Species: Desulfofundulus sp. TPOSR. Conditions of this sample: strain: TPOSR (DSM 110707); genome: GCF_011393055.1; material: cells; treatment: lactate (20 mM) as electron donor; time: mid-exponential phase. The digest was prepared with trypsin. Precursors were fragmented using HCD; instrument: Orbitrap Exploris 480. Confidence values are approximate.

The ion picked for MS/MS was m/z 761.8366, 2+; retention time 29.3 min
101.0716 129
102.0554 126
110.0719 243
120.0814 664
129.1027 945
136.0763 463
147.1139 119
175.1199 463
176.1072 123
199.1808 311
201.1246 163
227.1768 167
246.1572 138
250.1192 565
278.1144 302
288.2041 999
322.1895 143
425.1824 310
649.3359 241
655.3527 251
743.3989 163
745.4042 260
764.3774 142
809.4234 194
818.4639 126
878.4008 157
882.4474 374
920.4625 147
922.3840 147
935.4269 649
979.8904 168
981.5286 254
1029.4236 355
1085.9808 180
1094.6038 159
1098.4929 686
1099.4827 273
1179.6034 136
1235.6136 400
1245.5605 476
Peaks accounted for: y1 175.1199, y2 322.1895, y5 649.3359, y7 878.4008, y8 935.4269, y9 1098.4929, y10 1245.5605, b2 278.1144, b3 425.1824, a2 250.1192, Imm-E 102.0554, Imm-F 120.0814, Imm-Y 136.0763
Plausible peptides:
* NYFYGDNPTEFR	99%
Share of listed intensity explained: 43%; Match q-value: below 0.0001; Source protein: Hydrophobic/amphiphilic exporter-1, HAE1 family (SAMN02745219_00720, A0A1M6CQV4); Precursor neutral mass: 1521.659 Da; Order taken from the database: N1-Y2, D6-N7, P8-E10